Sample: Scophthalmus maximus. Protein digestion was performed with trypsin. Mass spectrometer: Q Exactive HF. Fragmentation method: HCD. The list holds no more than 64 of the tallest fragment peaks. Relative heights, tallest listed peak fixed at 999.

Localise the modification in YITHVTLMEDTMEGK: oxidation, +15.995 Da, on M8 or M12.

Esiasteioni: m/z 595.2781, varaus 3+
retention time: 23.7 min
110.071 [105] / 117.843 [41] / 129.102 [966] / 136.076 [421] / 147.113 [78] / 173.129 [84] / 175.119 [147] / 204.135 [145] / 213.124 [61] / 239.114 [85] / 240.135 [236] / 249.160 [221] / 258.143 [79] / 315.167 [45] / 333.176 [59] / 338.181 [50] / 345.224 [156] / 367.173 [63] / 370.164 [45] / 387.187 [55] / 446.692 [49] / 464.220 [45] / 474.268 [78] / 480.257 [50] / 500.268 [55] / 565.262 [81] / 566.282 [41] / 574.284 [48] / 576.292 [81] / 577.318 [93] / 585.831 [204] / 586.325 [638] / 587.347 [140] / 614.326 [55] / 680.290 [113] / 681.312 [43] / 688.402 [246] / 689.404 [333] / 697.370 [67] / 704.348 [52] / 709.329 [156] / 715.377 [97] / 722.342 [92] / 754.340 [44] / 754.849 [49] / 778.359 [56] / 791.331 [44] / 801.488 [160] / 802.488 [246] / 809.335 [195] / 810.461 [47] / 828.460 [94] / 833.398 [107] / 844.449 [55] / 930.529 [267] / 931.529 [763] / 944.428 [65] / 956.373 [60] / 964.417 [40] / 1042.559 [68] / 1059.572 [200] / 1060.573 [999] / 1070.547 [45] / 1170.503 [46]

The modification is on M8: YITHVTLM[Oxidation]EDTMEGK. Checked against y5 at 565.262, y6 at 680.290 and y7 at 809.335: M8 fits, no fit for M12.

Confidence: 99%
Fragment matches: y1-H2O 129.102, imm Y 136.076, a2 249.160, y7 809.335, y2 204.135, y6 680.290, imm H 110.071, b6 715.377, b7 828.460, y13-CH4SO++ 722.342, y5 565.262, y1 147.113, b6-H2O 697.370, y8 956.373, y3 333.176, b5 614.326, int(THV) 338.181, b7-H2O 810.461, y10 1170.503, y4 464.220, y3-H2O 315.167, y13++ 754.340, y7-H2O 791.331
Apparently also in the isolation window: KEELTLEGIR (2+), giving y1 175.119, b2 258.143, y3 345.224, b3 387.187, y4 474.268, b4 500.268, y5 587.347, y6 688.402, y7 801.488, y8 930.529, y9 1059.572